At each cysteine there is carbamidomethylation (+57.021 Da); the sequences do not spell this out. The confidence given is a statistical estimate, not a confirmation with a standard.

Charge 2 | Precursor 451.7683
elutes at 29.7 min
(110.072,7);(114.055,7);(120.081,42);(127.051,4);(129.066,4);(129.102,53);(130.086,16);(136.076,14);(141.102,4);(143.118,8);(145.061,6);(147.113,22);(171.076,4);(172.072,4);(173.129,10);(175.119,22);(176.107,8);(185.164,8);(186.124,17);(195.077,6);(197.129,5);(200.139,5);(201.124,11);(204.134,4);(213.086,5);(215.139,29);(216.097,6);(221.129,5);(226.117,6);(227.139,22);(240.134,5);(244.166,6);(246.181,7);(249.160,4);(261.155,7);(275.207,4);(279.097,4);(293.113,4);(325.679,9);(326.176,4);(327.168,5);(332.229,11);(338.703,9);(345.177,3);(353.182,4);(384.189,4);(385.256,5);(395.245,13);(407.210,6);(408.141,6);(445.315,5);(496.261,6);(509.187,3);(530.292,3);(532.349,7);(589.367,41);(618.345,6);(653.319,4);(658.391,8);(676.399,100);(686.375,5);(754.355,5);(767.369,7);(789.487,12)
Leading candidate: [+42.0106]-ALSGSLGKK 99%
Mods: acetylation on the N-terminus
Formula: C39H71N11O13
Monoisotopic mass: 901.5233 Da
Bond coverage: 8 of 8
Source protein: Fatty acid-binding protein, muscle (GEV33_010106, A0A8J6HDJ3)
Protein's organism: Tenebrio molitor
Precursor neutral mass: 901.522 Da
Order not shown by the fragments: none
Matched peaks: b1 = 114.055, int(SG-18) = 127.051, y1-18 = 129.102, y1-17 = 130.086, int(SG) = 145.061, y1 = 147.113, int(LS-28) = 173.129, int(GK) = 186.124, int(LS) = 201.124, b2 = 227.139, y2 = 275.207, y3 = 332.229, y7^2 = 338.703, int(LSGS) = 345.177, b4-18 = 353.182, y8^2 = 395.245, y4 = 445.315, y5 = 532.349, y6 = 589.367, y7-18 = 658.391, y7 = 676.399, y8 = 789.487

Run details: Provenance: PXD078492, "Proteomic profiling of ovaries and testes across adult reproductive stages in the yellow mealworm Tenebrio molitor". The sample analysed here came from Tenebrio molitor. Conditions of this sample: material: ovary; time: 1 days post-eclosion. The protein sample was treated with trypsin for digestion. Instrument and fragmentation method: Q Exactive HF, HCD.